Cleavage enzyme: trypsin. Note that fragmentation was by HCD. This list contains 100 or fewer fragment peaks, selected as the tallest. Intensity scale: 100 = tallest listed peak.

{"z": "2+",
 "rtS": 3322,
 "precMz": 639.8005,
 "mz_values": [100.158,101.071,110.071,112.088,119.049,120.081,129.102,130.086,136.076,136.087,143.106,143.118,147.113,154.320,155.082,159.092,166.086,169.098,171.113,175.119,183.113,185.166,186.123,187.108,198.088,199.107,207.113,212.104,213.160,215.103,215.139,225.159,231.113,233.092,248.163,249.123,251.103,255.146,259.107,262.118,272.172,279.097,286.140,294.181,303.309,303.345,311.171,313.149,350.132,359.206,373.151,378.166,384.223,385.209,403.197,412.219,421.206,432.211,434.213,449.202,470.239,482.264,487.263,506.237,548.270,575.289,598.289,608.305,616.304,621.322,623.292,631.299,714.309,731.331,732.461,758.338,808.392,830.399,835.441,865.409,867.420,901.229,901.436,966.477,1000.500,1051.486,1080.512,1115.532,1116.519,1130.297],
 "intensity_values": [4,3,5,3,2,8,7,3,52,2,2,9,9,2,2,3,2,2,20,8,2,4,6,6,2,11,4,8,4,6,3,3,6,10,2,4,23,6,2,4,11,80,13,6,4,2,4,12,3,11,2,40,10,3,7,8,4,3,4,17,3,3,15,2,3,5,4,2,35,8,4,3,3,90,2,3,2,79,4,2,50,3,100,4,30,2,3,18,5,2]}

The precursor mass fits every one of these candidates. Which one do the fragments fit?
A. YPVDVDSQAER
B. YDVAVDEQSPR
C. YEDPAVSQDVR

B - YDVAVDEQSPR.

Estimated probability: 0.99
Fragment ions: imm Q = 101.071, imm R-NH3 = 112.088, imm Y = 136.076, internal-VA-CO = 143.118, internal-VA = 171.113, y1 = 175.119, internal-DV-CO = 187.108, internal-DV = 215.103, a2 = 251.103, y2-NH3 = 255.146, y2 = 272.172, b2 = 279.097, internal-DVA = 286.140, internal-QSP = 313.149, y3 = 359.206, b3 = 378.166, internal-DVAV = 385.209, a4 = 421.206, b4 = 449.202, y4-NH3 = 470.239, y4 = 487.263, b5 = 548.270, y5-H2O = 598.289, y5 = 616.304, y6-NH3 = 714.309, y6 = 731.331, y7 = 830.399, y8 = 901.436, y9 = 1000.500, y10 = 1115.532